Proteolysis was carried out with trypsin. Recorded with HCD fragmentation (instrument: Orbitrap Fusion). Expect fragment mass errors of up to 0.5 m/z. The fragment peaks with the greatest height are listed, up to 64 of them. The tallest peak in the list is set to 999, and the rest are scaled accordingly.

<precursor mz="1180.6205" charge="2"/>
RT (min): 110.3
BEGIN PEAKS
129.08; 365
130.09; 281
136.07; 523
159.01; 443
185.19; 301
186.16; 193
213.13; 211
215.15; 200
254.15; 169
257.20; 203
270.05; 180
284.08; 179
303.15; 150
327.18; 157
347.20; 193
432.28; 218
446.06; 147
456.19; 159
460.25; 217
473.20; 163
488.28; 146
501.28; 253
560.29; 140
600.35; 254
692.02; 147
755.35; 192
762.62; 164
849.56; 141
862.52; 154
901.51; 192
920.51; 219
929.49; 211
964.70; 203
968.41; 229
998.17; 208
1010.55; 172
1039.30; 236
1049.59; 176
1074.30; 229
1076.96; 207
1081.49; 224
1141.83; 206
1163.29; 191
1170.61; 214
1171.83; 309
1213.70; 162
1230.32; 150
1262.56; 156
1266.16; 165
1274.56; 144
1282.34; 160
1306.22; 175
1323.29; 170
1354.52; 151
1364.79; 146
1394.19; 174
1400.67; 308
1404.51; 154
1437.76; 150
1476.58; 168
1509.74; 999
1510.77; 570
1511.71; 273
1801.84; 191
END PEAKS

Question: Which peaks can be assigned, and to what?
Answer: 303.15 = y2 +RK | 432.28 = y3 +E | 968.41 = y7 | 1081.49 = y8 +L | 1400.67 = y11 +AFT | 1801.84 = y16 | 901.51 = y16++ | 1010.55 = y18++ +FA | 213.13 = b2 +VI | 284.08 = b3 +A | 488.28 = b5 +GF | 129.08 = y1-H2O | 185.19 = a2 | 460.25 = a5 | 1171.83 = precursor-H2O++

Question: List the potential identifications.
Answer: VIAGFAGGTADAFTLFELFERK - confident, 99%

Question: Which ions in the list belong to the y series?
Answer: y2, y3, y7, y8, y11, y16 and y18.

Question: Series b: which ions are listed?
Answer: b2, b3 and b5.

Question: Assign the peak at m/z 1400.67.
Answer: The signal at m/z 1400.67 is annotated y11: the last 11 residues (AFTLFELFERK), charge 1+.

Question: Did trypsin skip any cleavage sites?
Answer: 1, on the C-terminal side of R21.